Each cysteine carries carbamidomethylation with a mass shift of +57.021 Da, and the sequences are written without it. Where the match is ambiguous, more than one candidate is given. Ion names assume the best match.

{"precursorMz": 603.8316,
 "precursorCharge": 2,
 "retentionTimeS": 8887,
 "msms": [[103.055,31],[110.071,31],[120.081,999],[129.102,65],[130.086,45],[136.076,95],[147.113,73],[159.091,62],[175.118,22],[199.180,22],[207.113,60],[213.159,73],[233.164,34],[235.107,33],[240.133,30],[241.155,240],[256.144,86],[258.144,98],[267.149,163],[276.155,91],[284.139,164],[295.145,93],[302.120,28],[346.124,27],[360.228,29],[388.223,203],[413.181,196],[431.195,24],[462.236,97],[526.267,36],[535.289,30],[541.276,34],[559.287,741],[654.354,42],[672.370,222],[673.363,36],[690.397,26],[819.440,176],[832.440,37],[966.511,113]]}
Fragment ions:
mz,ion
120.08,Imm-F
129.10,y1-H2O
130.09,y1-NH3
147.11,y1
159.09,Imm-W
213.16,a2
241.16,b2
256.14,internal PW-CO
258.14,y2-H2O
267.15,internal FF-CO
276.16,y2
284.14,internal PW
295.15,internal FF
360.23,a3
388.22,b3
413.18,internal PWE
462.24,y3
526.27,internal LPWE
535.29,b4
541.28,y4-H2O
559.29,y4
654.35,y5-H2O
672.37,y5
819.44,y6
966.51,y7
Assignment: [Formyl]-VIFFLPWEK (prob. 90%)
Monoisotopic mass: 1205.6485 Da
Precursor error: +0.1 ppm
Neutral mass: 1205.649 Da
Order not fixed by the main ion series: V1-I2

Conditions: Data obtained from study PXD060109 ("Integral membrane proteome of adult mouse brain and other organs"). The sample is from Mus musculus. Conditions of this sample: genotype: wild type; material: skeletal muscle; extract: integral membrane fraction (carbonate-extracted); time: adult. The proteins had been digested by trypsin.